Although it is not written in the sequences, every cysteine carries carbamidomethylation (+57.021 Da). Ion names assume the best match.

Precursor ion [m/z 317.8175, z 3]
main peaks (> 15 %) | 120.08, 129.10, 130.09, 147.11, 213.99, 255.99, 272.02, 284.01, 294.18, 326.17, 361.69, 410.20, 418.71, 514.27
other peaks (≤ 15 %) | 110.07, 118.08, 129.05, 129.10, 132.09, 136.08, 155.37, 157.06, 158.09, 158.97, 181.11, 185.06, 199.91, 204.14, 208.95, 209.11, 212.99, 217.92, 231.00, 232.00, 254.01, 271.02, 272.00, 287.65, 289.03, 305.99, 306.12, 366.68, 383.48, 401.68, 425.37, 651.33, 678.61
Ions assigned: imm. H (110.07) | imm. F (120.08) | y1-18 (129.10) | y1-17 (130.09) | imm. Y (136.08) | y1 (147.11) | y2 (294.18) | y5^2+ (326.17) | y6^2+ (361.69) | y7-17^2+ (410.20) | y7^2+ (418.71) | y4 (514.27) | y5 (651.33)
Proposed sequence: N(+0.98)NAHGYFK 85%; NN(+0.98)AHGYFK 10%
These differ only in where the modification sits.
Mods: deamidation on N1 | Calculated monoisotopic mass: 950.4246 Da | Precursor mass error: +6.3 ppm | Intensity explained: 41% | From protein: Protein kinase C-binding protein NELL2 (NELL2, Q99435) | Position in protein: 195-202 | Species: Homo sapiens | Measured neutral mass: 950.431 Da | Order taken from the database: G5-Y6

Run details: The sample originates from Homo sapiens. The peptides result from digestion with trypsin. Fragmentation was carried out by HCD.